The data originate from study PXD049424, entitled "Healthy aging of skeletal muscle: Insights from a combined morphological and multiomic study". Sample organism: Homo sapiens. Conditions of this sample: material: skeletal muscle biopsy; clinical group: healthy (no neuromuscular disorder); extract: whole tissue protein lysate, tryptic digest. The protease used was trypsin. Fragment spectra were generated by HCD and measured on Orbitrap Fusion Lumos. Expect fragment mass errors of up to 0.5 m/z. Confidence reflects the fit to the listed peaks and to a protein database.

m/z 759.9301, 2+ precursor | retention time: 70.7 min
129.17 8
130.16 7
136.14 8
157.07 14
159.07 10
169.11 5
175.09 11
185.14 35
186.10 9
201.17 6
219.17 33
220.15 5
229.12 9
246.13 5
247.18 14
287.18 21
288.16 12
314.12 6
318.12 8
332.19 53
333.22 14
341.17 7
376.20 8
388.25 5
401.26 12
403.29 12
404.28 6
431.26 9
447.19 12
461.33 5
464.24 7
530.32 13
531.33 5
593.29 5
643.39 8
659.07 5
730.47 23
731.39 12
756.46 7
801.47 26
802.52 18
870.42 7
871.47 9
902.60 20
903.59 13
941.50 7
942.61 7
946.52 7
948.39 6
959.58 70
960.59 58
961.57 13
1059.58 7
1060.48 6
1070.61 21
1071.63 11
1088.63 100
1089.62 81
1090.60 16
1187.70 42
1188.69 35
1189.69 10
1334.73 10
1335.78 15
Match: IAFVEGTASLEIIR [99%]
Modifications: none; Elemental formula: C69H115N17O21; Theoretical neutral mass: 1517.8453 Da; Explained intensity: 62%; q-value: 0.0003; Source protein: Titin (TTN, Q8WZ42); Species: Homo sapiens; Precursor neutral mass: 1517.846 Da; Stretches of unproven order: I1-A2
Matched peaks: 157.07 -> a2 or y1-H2O | 175.09 -> y1 | 185.14 -> b2 | 314.12 -> b3-H2O | 332.19 -> b3 | 401.26 -> y3 | 403.29 -> a4 | 431.26 -> b4 | 530.32 -> y4 | 531.33 -> y4 iso1 | 643.39 -> y5 | 659.07 -> y12-H2O^2 | 730.47 -> y6 | 731.39 -> y6 iso1 | 801.47 -> y7 | 902.60 -> y8 | 903.59 -> y8 iso1 | 941.50 -> y9-H2O | 942.61 -> y9-NH3 | 959.58 -> y9 | 1070.61 -> y10-H2O | 1071.63 -> y10-H2O iso1 | 1088.63 -> y10 | 1089.62 -> y10 iso1 | 1187.70 -> y11 | 1188.69 -> y11 iso1 | 1334.73 -> y12